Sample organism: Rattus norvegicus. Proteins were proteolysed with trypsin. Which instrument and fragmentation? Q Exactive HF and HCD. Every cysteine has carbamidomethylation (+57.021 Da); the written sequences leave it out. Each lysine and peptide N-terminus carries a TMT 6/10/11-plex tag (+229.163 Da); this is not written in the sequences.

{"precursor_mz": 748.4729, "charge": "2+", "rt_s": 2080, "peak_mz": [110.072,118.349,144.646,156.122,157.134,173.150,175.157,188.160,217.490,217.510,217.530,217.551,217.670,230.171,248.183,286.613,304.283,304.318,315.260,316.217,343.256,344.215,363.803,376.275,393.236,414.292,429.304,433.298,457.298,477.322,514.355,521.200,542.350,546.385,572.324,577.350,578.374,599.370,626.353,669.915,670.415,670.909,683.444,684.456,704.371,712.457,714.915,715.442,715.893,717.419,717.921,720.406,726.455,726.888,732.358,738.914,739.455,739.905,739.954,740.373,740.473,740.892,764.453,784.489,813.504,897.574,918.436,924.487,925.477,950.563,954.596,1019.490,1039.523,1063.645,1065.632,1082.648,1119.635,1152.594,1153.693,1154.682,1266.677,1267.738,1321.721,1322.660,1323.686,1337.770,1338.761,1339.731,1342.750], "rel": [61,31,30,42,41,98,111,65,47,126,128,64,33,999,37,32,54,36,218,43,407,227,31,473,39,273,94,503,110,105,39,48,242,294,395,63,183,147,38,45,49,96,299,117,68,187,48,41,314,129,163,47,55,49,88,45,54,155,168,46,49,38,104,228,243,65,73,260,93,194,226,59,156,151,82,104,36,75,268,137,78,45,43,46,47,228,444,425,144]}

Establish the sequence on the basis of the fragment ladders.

Neutral mass 1494.931 Da (precursor m/z 748.4729, 2+).

y ions: C-terminus first, starting mass water plus a proton (19.018):
y1 376.275: +357.257 = K(+229.16)
y2 433.298: +57.023 = G
y3 546.385: +113.087 = L/I
y4 683.444: +137.059 = H
y5 784.489: +101.045 = T
y6 897.574: +113.085 = L/I
y7 954.596: +57.022 = G
y8 1082.648: +128.052 = Q
y9 1153.693: +71.045 = A
Step from the final y ion to the whole peptide (MH+): 342.25 = L/I with the terminal +229.16

Stepping through the b ions from the N-terminus, beginning from a proton (1.007):
b1 343.256: +342.249 = L/I with the terminal +229.16
b2 414.292: +71.036 = A
b3 542.350: +128.058 = Q
b4 599.370: +57.020 = G
b5 712.457: +113.087 = L/I
b6 813.504: +101.047 = T
b7 950.563: +137.059 = H
b8 1063.645: +113.082 = L/I
Delta mass, final b ion to full peptide (MH+ minus water): 414.28 = a gap that may be G + K(+229.16) (this step gives no order)

The sequence assigned to this spectrum is LAQGLTHLGK, and its computed mass is 1494.929 Da. The steps do not tell L from I, so the letters chosen there are not shown by the ladders.

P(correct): 99%
Ions assigned:
376.275: y1
433.298: y2
546.385: y3
683.444: y4
784.489: y5
897.574: y6
954.596: y7
1082.648: y8
1153.693: y9
577.350: y9(2+)
343.256: b1
414.292: b2
542.350: b3
599.370: b4
712.457: b5
813.504: b6
950.563: b7
1063.645: b8
1065.632: y8-17
315.260: a1
514.355: a3
739.954: p-17(2+)
110.072: imm H
230.171: intact tag
Likely interfering peptide: NIDCWTTK, charge 2, m/z 748.41; its peaks: b2 457.298, y2 477.322, b3 572.324, y3 578.374, b4 732.358, y4 764.453, b5 918.436, y5 924.487, b6 1019.490, y7 1152.594